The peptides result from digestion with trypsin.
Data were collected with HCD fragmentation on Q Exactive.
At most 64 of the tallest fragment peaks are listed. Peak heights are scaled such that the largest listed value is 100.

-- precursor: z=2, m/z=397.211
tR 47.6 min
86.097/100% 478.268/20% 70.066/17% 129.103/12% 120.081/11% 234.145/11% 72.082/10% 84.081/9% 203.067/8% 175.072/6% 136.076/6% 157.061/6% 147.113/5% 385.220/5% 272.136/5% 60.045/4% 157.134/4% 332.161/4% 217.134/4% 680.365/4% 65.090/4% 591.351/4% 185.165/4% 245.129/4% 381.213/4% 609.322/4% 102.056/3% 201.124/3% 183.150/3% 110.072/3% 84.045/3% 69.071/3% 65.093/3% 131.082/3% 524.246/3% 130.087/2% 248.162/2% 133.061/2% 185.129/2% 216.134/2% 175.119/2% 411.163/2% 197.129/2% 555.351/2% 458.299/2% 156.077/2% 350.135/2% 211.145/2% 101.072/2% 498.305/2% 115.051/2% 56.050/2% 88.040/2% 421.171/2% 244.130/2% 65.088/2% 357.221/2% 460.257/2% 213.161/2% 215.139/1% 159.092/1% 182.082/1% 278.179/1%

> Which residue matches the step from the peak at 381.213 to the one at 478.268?
A residue mass of 97.053, that of proline (P), matches the observed gap of 97.055.

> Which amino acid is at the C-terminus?
K = lysine.

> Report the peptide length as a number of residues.
Its length is 7 residues.

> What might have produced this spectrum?
SDIPFSK 98%

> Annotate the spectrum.
60.045 a1+ | 70.066 imm. P | 84.081 imm. K-NH3 | 86.097 imm. L/I | 88.040 imm. D | 120.081 imm. F | 129.103 y1-H2O+ | 130.087 y1-NH3+ | 147.113 y1+ | 175.072 a2+ | 183.150 internal-IP-CO | 203.067 b2+ | 211.145 internal-IP | 216.134 y2-H2O+ | 217.134 internal-PF-CO | 234.145 y2+ | 245.129 internal-PF | 332.161 internal-PFS | 381.213 y3+ | 460.257 y4-H2O+ | 478.268 y4+ | 591.351 y5+

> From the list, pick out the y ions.
y1, y2, y3, y4 and y5.

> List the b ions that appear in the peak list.
b2.

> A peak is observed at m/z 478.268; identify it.
The ion observed at m/z 478.268 is y4+. It represents the last 4 residues (PFSK), charge 1+.

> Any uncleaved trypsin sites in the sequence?
There are none.